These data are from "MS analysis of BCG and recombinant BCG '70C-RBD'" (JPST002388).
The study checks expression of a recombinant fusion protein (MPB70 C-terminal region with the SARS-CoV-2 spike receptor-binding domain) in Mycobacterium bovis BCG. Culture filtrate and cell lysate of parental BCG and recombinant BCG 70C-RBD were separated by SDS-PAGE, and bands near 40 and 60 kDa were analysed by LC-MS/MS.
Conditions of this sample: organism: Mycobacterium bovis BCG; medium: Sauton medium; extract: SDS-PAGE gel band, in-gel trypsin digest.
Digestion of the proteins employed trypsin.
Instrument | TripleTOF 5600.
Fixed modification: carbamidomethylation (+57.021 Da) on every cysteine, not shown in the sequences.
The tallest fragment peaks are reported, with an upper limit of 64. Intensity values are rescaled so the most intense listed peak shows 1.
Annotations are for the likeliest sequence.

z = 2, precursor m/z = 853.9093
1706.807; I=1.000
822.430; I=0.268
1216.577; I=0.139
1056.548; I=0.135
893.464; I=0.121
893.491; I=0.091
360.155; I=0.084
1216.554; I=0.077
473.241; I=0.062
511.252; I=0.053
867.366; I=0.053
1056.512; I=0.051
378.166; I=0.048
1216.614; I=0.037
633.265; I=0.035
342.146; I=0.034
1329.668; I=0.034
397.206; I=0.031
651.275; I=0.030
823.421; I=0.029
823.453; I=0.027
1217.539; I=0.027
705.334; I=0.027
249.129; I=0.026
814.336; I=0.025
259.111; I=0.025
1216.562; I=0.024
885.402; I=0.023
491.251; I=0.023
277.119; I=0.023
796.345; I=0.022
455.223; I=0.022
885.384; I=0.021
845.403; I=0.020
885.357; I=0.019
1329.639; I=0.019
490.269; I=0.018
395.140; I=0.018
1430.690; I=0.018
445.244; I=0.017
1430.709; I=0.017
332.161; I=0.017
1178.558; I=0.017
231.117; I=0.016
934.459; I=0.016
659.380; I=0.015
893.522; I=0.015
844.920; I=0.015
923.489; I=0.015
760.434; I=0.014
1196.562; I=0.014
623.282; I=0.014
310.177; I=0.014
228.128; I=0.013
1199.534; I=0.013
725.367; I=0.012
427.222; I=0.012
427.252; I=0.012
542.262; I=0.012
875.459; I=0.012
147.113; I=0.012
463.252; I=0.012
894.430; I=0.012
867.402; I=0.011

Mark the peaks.
y1 = 147.113, y2 = 310.177, y3 = 397.206, y4 = 511.252, y7 = 822.430, y8 = 893.464, y9 = 1056.548, y10 = 1216.562, y11 = 1329.639, y12 = 1430.690, b2 = 277.119, b3 = 378.166, b4 = 491.251, b5 = 651.275, b6 = 814.336, b7 = 885.384, b10 = 1196.562, y8-H2O = 875.459, y10-NH3 = 1199.534, b2-H2O = 259.111, b3-H2O = 360.155, b4-H2O = 473.241, b5-H2O = 633.265, b6-H2O = 796.345, b7-H2O = 867.366, b10-H2O = 1178.558, a4 = 463.252, a5 = 623.282, precursor-NH3(2+) = 845.403, precursor = 1706.807, int(YAP) = 332.161, int(CYA) = 395.140

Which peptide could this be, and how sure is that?
EFTLCYAPTINSYK
Match confidence: high

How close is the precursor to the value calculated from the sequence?
Error +1.1 ppm vs. calculated m/z 853.9084.